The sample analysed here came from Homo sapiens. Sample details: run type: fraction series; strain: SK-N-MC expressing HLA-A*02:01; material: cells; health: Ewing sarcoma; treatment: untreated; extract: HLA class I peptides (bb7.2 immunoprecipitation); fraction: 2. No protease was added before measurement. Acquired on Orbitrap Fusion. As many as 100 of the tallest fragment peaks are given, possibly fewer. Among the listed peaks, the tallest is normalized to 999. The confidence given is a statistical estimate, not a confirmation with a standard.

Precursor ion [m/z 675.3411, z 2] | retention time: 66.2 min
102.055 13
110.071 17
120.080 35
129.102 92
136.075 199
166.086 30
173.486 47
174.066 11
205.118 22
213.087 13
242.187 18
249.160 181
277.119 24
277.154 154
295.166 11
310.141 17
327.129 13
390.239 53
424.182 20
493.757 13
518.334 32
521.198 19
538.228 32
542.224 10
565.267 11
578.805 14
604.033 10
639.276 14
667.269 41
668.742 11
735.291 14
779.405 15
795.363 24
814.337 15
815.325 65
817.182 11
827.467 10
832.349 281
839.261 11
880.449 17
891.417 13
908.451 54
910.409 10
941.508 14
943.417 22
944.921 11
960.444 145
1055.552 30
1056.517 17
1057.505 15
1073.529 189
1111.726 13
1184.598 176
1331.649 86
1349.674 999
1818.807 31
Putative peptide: YLIKPPDNNEF (firm)
PTMs: none
Cleavages seen: 8 of 10
Residues whose order the peaks leave open: Y1-L2, P6-D7
Peak identities: immonium E (102.06) | immonium F (120.08) | immonium Y (136.08) | y1 (166.09) | internal PD (213.09) | internal IK (242.19) | a2 (249.16) | y2-H2O (277.12) | b2 (277.15) | internal PPD (310.14) | internal PDN (327.13) | b3 (390.24) | internal PPDN (424.18) | b4 (518.33) | internal PPDNN (538.23) | internal PPDNNE (667.27) | y6 (735.29) | y7-H2O (814.34) | y7-NH3 (815.33) | b7 (827.47) | y7 (832.35) | b8 (941.51) | y8-NH3 (943.42) | y8 (960.44) | b9 (1055.55) | y9 (1073.53) | b10 (1184.60) | prec (1349.67)